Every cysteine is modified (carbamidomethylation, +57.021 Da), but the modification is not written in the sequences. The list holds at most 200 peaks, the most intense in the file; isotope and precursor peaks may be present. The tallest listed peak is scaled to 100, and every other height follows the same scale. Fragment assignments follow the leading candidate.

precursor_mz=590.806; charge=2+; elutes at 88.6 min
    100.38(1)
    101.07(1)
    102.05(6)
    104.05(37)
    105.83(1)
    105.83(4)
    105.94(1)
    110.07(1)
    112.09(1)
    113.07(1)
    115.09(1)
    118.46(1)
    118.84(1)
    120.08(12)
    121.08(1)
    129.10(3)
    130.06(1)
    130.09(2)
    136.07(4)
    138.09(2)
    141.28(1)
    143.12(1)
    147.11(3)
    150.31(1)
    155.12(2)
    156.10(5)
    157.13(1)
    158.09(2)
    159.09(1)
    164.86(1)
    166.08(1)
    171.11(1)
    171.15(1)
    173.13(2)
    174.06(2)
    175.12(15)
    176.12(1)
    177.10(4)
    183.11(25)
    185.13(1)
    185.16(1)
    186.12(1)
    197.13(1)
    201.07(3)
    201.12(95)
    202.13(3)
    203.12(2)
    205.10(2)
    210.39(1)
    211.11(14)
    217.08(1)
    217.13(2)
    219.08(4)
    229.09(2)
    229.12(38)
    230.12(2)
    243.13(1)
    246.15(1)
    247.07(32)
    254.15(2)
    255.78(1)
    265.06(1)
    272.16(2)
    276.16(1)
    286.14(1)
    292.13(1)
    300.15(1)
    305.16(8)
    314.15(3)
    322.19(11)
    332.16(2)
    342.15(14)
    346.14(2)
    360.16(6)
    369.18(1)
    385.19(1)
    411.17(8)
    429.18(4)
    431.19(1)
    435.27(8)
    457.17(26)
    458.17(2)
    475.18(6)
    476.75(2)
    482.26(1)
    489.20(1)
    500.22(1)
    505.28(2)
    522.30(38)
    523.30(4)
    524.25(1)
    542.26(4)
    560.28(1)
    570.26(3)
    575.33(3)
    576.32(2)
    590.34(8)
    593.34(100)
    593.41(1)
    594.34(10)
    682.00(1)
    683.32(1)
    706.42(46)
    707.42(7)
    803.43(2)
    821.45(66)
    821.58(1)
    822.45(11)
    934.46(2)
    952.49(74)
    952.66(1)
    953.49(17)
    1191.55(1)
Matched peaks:
| m/z | ion |
|---|---|
| 175.12 | y1 |
| 322.19 | y2 |
| 435.27 | y3 |
| 522.30 | y4 |
| 593.34 | y5 |
| 706.42 | y6 |
| 821.45 | y7 |
| 952.49 | y8 |
| 476.75 | y8++ |
| 229.12 | b2 |
| 360.16 | b3 |
| 475.18 | b4 |
| 158.09 | y1-NH3 |
| 305.16 | y2-NH3 |
| 505.28 | y4-NH3 |
| 575.33 | y5-H2O |
| 576.32 | y5-NH3 |
| 803.43 | y7-H2O |
| 211.11 | b2-H2O |
| 342.15 | b3-H2O |
| 457.17 | b4-H2O |
| 570.26 | b5-H2O |
| 102.05 | a1 |
| 201.12 | a2 |
| 332.16 | a3 |
| 157.13 | internal IA-CO |
| 185.13 | internal IA |
| 219.08 | internal MD-CO |
| 247.07 | internal MD |
| 254.15 | internal IAS-H2O |
| 272.16 | internal IAS |
| 300.15 | internal DIA |
| 346.14 | internal VMD |
| 104.05 | Imm-M |
| 112.09 | Imm-R-NH3 |
| 120.08 | Imm-F |
| 121.08 | Imm-F 13C |
| 176.12 | y1 13C |
| 202.13 | a2 13C |
| 230.12 | b2 13C |
| 458.17 | b4-H2O 13C |
| 523.30 | y4 13C |
| 594.34 | y5 13C |
| 707.42 | y6 13C |
| 822.45 | y7 13C |
| 953.49 | y8 13C |
What it could be:
1. EVMDIASIFR (prob. 99%)
Monoisotopic mass: 1179.5958 Da; Explained intensity: 83%; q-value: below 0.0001; Residues the ladder does not order: E1-V2

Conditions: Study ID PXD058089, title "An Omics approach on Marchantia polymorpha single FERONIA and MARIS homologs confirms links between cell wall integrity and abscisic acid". Derived from Marchantia polymorpha. Sample details: run type: fraction series; material: thallus with rhizoids; pooled conditions: Tak-1, Tak-2, Mpfer-1, Mpmri-1; extract: strong cation exchange fractionation; fraction: SCX fraction 8. Protein cleavage by trypsin. Instrument: Q Exactive Plus (fragmentation by HCD).